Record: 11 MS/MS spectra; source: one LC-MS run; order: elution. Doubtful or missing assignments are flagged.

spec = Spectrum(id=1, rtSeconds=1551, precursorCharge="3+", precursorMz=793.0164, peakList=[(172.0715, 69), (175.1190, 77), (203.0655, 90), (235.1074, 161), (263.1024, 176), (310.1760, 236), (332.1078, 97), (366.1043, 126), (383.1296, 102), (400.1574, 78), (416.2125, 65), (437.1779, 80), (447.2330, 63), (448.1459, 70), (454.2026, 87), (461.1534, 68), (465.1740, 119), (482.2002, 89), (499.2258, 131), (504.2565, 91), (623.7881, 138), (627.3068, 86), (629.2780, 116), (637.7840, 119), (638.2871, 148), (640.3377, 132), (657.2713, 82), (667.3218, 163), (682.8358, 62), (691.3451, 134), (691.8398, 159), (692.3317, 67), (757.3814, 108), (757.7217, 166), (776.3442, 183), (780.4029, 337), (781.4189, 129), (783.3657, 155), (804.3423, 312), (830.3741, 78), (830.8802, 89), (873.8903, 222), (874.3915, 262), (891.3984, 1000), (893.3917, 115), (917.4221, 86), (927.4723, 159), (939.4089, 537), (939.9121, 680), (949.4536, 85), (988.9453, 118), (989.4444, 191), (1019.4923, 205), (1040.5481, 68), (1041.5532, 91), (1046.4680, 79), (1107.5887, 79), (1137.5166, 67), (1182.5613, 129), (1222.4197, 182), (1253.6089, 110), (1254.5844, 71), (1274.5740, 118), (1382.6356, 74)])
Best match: GNNNVMSNYEAYKPSTGAMGDR as its M+1 isotope
ID confidence: highly likely, 90%
Elemental formula: C97H150N30O36S2 | Monoisotopic mass: 2375.0270 Da | Source protein: ATP-dependent RNA helicase DDX42 (DDX42, Q86XP3) | Taxon: Homo sapiens
Explained peaks: {"b2": 172.0715, "y1": 175.1190, "b4-NH3": 383.1296, "b4": 400.1574, "b5-NH3": 482.2002, "b5": 499.2258, "y12^2": 627.3068, "y15^2": 830.3741, "y15^2 M+1": 830.8802, "y16^2": 873.8903, "y16^2 M+1": 874.3915, "y9": 891.3984, "y17^2": 939.4089, "y17^2 M+1": 939.9121, "y18^2": 988.9453, "y18^2 M+1": 989.4444, "y10": 1019.4923, "y11": 1182.5613, "y13": 1382.6356}

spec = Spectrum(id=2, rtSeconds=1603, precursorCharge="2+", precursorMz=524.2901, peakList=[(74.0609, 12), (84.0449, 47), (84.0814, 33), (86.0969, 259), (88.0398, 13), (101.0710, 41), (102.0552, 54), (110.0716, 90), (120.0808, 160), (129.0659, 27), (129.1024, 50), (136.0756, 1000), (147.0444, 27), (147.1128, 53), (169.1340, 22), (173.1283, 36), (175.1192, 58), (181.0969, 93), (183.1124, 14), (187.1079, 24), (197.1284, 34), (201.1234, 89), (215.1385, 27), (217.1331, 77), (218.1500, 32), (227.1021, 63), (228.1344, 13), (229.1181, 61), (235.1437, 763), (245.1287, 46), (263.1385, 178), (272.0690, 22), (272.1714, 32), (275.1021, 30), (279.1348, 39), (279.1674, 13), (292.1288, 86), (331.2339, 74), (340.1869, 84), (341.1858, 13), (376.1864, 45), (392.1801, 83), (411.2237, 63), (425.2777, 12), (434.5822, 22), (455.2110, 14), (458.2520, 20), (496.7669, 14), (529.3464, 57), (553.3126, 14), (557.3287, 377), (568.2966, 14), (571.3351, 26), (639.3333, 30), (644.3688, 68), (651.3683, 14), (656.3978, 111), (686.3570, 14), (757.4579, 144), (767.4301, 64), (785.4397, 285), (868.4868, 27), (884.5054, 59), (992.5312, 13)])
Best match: YVEVPELAK
ID confidence: almost certain, 99%
Elemental formula: C49H78N10O15 | Monoisotopic mass: 1046.5648 Da | Source protein: Probable ATP-dependent RNA helicase DDX46 (DDX46, Q7L014) | Taxon: Homo sapiens
Explained peaks: {"E-H2O immonium": 84.0449, "K-NH3 immonium": 84.0814, "L/I immonium": 86.0969, "E immonium": 102.0552, "y1-H2O": 129.1024, "Y immonium": 136.0756, "y1": 147.1128, "internal VP-CO": 169.1340, "internal VP": 197.1284, "y2-NH3": 201.1234, "y2": 218.1500, "internal PE": 227.1021, "internal VE": 229.1181, "a2": 235.1437, "b2-H2O": 245.1287, "b2": 263.1385, "y5^2": 279.1674, "y3": 331.2339, "internal PEL": 340.1869, "b3": 392.1801, "internal PELA": 411.2237, "internal EVPE": 455.2110, "y5": 557.3287, "y6": 656.3978, "y7-H2O": 767.4301, "y7": 785.4397, "y8": 884.5054}

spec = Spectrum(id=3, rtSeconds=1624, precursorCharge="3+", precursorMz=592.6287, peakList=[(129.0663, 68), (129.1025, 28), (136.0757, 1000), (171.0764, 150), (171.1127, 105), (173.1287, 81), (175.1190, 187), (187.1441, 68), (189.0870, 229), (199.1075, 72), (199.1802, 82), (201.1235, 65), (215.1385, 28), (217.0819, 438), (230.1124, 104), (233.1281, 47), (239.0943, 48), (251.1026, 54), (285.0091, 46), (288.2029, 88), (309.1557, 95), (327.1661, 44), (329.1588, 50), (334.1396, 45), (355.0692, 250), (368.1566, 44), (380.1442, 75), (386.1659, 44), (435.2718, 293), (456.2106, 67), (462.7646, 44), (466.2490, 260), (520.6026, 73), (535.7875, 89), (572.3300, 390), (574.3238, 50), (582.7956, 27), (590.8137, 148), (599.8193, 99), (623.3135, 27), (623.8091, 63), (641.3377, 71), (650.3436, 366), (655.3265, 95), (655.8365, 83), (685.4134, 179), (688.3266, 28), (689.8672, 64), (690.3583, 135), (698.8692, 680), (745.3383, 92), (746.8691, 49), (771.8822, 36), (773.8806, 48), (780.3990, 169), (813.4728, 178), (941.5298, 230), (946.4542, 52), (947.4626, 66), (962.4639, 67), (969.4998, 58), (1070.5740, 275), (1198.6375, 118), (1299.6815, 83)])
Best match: TDYPTQEQQLHFIR
ID confidence: almost certain, 99%
Elemental formula: C79H118N22O25 | Monoisotopic mass: 1774.8638 Da | Source protein: Choline/ethanolamine kinase (CHKB, Q9Y259) | Taxon: Homo sapiens
Explained peaks: {"Y immonium": 136.0757, "internal PT-CO": 171.1127, "y1": 175.1190, "a2": 189.0870, "internal PT": 199.1075, "b2": 217.0819, "internal TQ": 230.1124, "y2": 288.2029, "internal PTQ-H2O": 309.1557, "internal PTQ": 327.1661, "internal QEQ-H2O": 368.1566, "b3": 380.1442, "internal QEQ": 386.1659, "y3": 435.2718, "internal PTQE": 456.2106, "y11^3": 466.2490, "y12^3": 520.6026, "y8^2": 535.7875, "y4": 572.3300, "y9-H2O^2": 590.8137, "y9^2": 599.8193, "y10-H2O^2": 641.3377, "y10^2": 650.3436, "y5": 685.4134, "y11-H2O^2": 689.8672, "y11-NH3^2": 690.3583, "y11^2": 698.8692, "y12-NH3^2": 771.8822, "y12^2": 780.3990, "y6": 813.4728, "y7": 941.5298, "y8": 1070.5740, "y9": 1198.6375, "y10": 1299.6815}

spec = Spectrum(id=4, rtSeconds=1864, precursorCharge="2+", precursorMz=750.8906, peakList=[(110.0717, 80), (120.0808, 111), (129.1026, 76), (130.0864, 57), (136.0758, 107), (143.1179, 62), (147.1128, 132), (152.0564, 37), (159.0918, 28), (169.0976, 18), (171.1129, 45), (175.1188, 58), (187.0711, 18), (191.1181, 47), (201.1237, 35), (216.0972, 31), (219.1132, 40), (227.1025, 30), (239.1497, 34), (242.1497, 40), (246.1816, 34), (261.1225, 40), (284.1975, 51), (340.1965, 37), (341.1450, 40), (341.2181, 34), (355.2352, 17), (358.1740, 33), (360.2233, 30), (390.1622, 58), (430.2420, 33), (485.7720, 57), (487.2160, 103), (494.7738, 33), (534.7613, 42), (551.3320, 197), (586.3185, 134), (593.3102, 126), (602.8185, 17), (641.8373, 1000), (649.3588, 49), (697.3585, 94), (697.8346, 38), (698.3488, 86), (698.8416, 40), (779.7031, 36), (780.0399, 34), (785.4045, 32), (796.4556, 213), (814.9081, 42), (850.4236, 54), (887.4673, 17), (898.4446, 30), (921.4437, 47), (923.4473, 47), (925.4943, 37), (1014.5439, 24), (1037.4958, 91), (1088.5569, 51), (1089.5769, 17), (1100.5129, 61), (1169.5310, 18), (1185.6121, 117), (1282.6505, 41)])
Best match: FAPPYEPLPENVK
ID confidence: almost certain, 99%
Elemental formula: C72H105N15O20 | Monoisotopic mass: 1499.7660 Da | Source protein: DNA topoisomerase 1 (TOP1, P11387) | Taxon: Homo sapiens
Explained peaks: {"F immonium": 120.0808, "y1-H2O": 129.1026, "y1-NH3": 130.0864, "Y immonium": 136.0758, "y1": 147.1128, "internal AP": 169.0976, "a2": 191.1181, "b2": 219.1132, "internal EP": 227.1025, "y2": 246.1816, "internal PY": 261.1225, "internal PEN": 341.1450, "internal PPY": 358.1740, "y3": 360.2233, "internal PYE": 390.1622, "internal PPYE": 487.2160, "y5": 586.3185, "y10^2": 593.3102, "y11^2": 641.8373, "internal PPYEPL": 697.3585, "y7": 796.4556, "y8": 925.4943, "y9": 1088.5569, "y10": 1185.6121}

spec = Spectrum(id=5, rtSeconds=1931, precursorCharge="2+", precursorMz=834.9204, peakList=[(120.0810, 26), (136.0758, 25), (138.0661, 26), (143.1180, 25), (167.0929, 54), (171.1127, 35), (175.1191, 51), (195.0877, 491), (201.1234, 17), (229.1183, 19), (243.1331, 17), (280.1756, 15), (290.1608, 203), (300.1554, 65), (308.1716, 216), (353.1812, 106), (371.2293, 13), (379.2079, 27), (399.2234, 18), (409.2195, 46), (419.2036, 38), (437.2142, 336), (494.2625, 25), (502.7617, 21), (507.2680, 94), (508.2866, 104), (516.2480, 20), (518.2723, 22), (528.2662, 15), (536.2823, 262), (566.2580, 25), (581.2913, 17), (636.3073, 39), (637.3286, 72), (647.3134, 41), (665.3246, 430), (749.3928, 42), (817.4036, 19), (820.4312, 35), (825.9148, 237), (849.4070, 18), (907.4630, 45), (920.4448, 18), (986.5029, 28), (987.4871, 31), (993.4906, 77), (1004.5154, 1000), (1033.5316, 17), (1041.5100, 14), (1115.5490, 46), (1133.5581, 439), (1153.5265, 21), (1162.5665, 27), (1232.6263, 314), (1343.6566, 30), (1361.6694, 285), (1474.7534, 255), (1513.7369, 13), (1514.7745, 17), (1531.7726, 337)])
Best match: HGLEVEPSALEQGFR
ID confidence: almost certain, 99%
Elemental formula: C73H113N21O24 | Monoisotopic mass: 1667.8267 Da | Source protein: Haloacid dehalogenase-like hydrolase domain-containing protein 3 (HDHD3, Q9BSH5) | Taxon: Homo sapiens
Explained peaks: {"F immonium": 120.0810, "internal GL-CO": 143.1180, "a2": 167.0929, "internal GL": 171.1127, "y1": 175.1191, "b2": 195.0877, "internal EV-CO": 201.1234, "internal EV": 229.1183, "internal LE": 243.1331, "a3": 280.1756, "b3-H2O": 290.1608, "internal GLE": 300.1554, "b3": 308.1716, "y3": 379.2079, "internal GLEV": 399.2234, "a4": 409.2195, "b4-H2O": 419.2036, "b4": 437.2142, "y9^2": 502.7617, "y4": 507.2680, "a5": 508.2866, "b5-H2O": 518.2723, "b5": 536.2823, "y5": 636.3073, "a6": 637.3286, "b6-H2O": 647.3134, "b6": 665.3246, "y6": 749.3928, "y7": 820.4312, "precursor-H2O^2": 825.9148, "b8": 849.4070, "y8": 907.4630, "b9": 920.4448, "y9-H2O": 986.5029, "y9-NH3": 987.4871, "y9": 1004.5154, "b10": 1033.5316, "y10-H2O": 1115.5490, "y10": 1133.5581, "b11": 1162.5665, "y11": 1232.6263, "y12-H2O": 1343.6566, "y12": 1361.6694, "y13": 1474.7534, "y14": 1531.7726}

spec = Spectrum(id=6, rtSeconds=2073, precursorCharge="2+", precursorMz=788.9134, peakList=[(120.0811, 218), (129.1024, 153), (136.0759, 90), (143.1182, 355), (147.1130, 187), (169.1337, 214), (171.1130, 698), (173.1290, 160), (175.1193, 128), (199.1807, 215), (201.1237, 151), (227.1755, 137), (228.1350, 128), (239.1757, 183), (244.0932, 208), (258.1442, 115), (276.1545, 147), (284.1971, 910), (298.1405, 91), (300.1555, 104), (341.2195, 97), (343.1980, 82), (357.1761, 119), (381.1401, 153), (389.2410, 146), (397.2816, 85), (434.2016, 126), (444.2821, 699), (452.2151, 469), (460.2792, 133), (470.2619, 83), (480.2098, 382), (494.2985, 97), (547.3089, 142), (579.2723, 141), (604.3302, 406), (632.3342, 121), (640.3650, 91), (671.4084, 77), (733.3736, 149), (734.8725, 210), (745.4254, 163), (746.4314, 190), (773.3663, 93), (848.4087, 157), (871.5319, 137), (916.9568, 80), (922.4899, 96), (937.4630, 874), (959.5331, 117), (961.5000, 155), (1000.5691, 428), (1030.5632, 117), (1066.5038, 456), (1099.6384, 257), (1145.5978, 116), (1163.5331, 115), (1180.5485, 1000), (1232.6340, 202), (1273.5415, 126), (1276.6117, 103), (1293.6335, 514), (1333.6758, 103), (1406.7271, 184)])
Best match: AVILNEFGEGSALEK
ID confidence: almost certain, 99%
Elemental formula: C70H113N17O24 | Monoisotopic mass: 1575.8144 Da
Explained peaks: {"F immonium": 120.0811, "y1-H2O": 129.1024, "a2": 143.1182, "y1": 147.1130, "b2": 171.1130, "internal IL-CO": 199.1807, "internal IL": 227.1755, "internal LN": 228.1350, "internal NE": 244.0932, "y2-H2O": 258.1442, "y2": 276.1545, "b3": 284.1971, "internal ILN": 341.2195, "internal LNE": 357.1761, "y3": 389.2410, "b4": 397.2816, "y4": 460.2792, "internal ILNE": 470.2619, "b5-NH3": 494.2985, "y5": 547.3089, "y6": 604.3302, "b6": 640.3650, "y7": 733.3736, "y8-NH3": 773.3663, "y9": 937.4630, "y10": 1066.5038, "y11-NH3": 1163.5331, "y11": 1180.5485, "y12-NH3": 1276.6117, "y12": 1293.6335, "y13": 1406.7271}

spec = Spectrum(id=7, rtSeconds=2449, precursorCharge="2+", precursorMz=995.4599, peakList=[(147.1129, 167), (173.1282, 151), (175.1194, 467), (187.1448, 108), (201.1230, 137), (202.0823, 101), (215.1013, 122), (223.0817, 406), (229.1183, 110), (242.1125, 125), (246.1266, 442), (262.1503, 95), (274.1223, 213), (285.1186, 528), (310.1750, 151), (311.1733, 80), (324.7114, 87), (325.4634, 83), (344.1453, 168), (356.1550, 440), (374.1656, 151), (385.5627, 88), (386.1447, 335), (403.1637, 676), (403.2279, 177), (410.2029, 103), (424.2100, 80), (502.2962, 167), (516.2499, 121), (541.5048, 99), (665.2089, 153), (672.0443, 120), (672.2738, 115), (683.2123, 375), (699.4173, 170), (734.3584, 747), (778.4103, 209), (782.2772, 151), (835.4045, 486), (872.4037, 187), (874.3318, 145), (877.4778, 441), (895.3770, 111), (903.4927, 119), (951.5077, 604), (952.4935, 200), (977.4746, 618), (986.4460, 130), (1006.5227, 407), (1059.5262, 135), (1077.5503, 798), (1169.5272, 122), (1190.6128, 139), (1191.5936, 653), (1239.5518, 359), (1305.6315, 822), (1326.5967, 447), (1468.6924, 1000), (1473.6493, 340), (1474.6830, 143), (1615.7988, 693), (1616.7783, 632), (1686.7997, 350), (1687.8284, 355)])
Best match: NSTAFYNNAEVFEVVER as its M+1 isotope
ID confidence: highly likely, 90%
Elemental formula: C88H129N23O30 | Monoisotopic mass: 1987.9276 Da | Source protein: Probable helicase with zinc finger domain (HELZ, P42694) | Taxon: Homo sapiens
Explained peaks: {"y1": 175.1194, "internal EV-CO": 201.1230, "b2": 202.0823, "internal EV": 229.1183, "b3-H2O": 285.1186, "b4-H2O": 356.1550, "b4": 374.1656, "y3": 403.2279, "y4": 502.2962, "y6": 778.4103, "y14-NH3^2": 835.4045, "y7": 877.4778, "precursor-NH3^2": 986.4460, "y8": 1006.5227, "y9-H2O": 1059.5262, "y9": 1077.5503, "y10": 1191.5936, "y11": 1305.6315, "y12": 1468.6924, "y13": 1615.7988, "y14": 1686.7997}

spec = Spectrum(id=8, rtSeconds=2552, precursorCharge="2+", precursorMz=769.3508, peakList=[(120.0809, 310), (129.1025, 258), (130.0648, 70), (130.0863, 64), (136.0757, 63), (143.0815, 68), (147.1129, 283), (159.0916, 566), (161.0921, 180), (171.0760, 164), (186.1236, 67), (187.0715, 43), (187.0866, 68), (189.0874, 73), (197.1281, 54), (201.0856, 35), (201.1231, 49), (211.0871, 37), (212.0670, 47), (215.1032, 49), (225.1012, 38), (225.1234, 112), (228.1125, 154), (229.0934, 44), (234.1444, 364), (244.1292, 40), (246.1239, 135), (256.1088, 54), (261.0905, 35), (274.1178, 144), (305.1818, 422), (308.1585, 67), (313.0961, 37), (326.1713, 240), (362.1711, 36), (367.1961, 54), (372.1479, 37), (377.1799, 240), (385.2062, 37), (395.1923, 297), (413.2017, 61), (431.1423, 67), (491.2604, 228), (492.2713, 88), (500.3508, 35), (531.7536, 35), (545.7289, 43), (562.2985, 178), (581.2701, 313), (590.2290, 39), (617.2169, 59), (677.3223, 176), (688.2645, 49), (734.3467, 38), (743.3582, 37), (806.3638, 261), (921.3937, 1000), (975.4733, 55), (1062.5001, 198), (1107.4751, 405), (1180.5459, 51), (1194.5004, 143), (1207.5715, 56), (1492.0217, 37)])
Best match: QLTSWDEDAWASK as its M+1 isotope
ID confidence: more likely than not, 65%
Could also be: Q[Deamidated]LTSWDEDAWASK [less likely, 20%]
Source protein: Vinculin (VCL, P18206) | Taxon: Homo sapiens
Explained peaks for the first candidate: {"y1-H2O": 129.1025, "y1-NH3": 130.0863, "y1": 147.1129, "W immonium": 159.0916, "internal TS-CO": 161.0921, "internal TS-H2O": 171.0760, "internal DA": 187.0715, "internal TS": 189.0874, "b2-NH3": 225.1234, "y2": 234.1444, "internal SW-CO": 246.1239, "internal SW-H2O": 256.1088, "internal SW": 274.1178, "y3": 305.1818, "b3-NH3": 326.1713, "b4-NH3": 413.2017, "internal DEDA": 431.1423, "y4": 491.2604, "y9-NH3^2": 545.7289, "y5": 562.2985, "y6": 677.3223, "y7": 806.3638, "y8": 921.3937, "y9": 1107.4751, "y10": 1194.5004}

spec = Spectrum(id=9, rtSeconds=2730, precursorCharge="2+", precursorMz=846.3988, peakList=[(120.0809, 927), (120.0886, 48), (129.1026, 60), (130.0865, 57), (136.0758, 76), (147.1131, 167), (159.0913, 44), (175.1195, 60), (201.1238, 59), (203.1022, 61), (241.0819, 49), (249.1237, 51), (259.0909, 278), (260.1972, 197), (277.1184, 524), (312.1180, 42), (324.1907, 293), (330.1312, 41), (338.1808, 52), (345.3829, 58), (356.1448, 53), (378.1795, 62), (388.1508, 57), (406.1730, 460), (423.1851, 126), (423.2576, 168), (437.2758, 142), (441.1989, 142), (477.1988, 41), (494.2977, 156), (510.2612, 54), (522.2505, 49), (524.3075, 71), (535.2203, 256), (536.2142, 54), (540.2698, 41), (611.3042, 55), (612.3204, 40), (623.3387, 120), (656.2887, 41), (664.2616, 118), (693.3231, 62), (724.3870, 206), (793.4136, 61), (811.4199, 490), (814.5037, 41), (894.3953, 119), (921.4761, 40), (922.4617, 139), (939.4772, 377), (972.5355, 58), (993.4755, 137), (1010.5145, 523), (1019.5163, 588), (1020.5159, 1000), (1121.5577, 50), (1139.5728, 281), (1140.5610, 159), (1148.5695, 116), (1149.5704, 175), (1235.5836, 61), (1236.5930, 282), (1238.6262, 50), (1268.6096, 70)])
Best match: Q[Deamidated]FFEEAQSTEAYLK
ID confidence: more likely than not, 80%
Could also be: QFFEEAQSTEAYLK as its M+1 isotope [less likely, 10%]
Source protein: Desmoplakin (DSP, P15924) | Taxon: Homo sapiens
Explained peaks for the first candidate: {"F immonium": 120.0809, "y1-H2O": 129.1026, "y1-NH3": 130.0865, "Y immonium": 136.0758, "y1": 147.1131, "internal EE-H2O": 241.0819, "a2": 249.1237, "internal EE": 259.0909, "y2": 260.1972, "b2": 277.1184, "internal EEA-H2O": 312.1180, "internal EEA": 330.1312, "b3-H2O": 406.1730, "y3": 423.2576, "internal FEEA": 477.1988, "y4": 494.2977, "b4-H2O": 535.2203, "y5": 623.3387, "b5-H2O": 664.2616, "y6": 724.3870, "y7-H2O": 793.4136, "y7": 811.4199, "y8-H2O": 921.4761, "y8": 939.4772, "y9": 1010.5145, "y10-H2O": 1121.5577, "y11": 1268.6096}

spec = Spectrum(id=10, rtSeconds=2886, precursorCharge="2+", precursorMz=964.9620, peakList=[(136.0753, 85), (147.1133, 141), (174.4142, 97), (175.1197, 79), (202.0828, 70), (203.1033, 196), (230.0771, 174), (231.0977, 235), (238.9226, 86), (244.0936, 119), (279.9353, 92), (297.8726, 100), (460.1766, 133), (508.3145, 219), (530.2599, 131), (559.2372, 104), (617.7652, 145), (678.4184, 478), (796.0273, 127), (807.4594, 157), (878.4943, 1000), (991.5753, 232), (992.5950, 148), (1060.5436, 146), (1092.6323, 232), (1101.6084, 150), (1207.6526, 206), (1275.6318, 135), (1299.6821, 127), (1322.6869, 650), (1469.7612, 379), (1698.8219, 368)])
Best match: TENN[Deamidated]FDDTIAEGITFIK
ID confidence: more likely than not, 65%
Could also be: TEN[Deamidated]NFDDTIAEGITFIK [less likely, 30%]
Source protein: Thioredoxin domain-containing protein 5 (TXNDC5, Q8NBS9) | Taxon: Homo sapiens
Explained peaks for the first candidate: {"y1": 147.1133, "internal NN[Deamidated]-CO": 202.0828, "a2": 203.1033, "internal NN[Deamidated]": 230.0771, "b2": 231.0977, "internal EN": 244.0936, "y4": 508.3145, "y6": 678.4184, "y7": 807.4594, "y8": 878.4943, "y9": 991.5753, "y10": 1092.6323, "y11": 1207.6526, "y12": 1322.6869, "y13": 1469.7612, "y15": 1698.8219}

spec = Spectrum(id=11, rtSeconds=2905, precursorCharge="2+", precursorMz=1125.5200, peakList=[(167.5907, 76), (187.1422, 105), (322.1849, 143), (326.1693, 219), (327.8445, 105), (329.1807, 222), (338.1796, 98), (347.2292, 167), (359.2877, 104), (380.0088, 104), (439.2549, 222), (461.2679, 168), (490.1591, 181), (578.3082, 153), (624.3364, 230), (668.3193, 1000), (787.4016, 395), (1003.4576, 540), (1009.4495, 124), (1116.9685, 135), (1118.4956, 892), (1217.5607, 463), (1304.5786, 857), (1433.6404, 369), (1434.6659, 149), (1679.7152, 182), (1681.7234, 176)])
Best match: QITLNDMESVDSEYYNSLK as its M+1 isotope
ID confidence: highly likely, 90%
Elemental formula: C96H149N23O37S | Monoisotopic mass: 2248.0205 Da | Source protein: E3 ubiquitin-protein ligase NEDD4-like (NEDD4L, Q96PU5) | Taxon: Homo sapiens
Explained peaks: {"b3-NH3": 326.1693, "internal TLN": 329.1807, "y3": 347.2292, "b4-NH3": 439.2549, "y4": 461.2679, "internal NDME": 490.1591, "y5": 624.3364, "b6-NH3": 668.3193, "y6": 787.4016, "y8": 1003.4576, "y9": 1118.4956, "y10": 1217.5607, "y11": 1304.5786, "y12": 1433.6404, "y14": 1679.7152}

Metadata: Organism: Homo sapiens. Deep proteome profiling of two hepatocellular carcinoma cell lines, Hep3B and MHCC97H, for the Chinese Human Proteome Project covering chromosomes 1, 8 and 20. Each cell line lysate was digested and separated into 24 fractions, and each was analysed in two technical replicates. Sample conditions: run type: fraction series; strain: Hep3B; material: cells; health: hepatocellular carcinoma; method: Q Exactive, data-dependent LC-MS/MS; fraction: fraction 2. Fragmentation mode: HCD.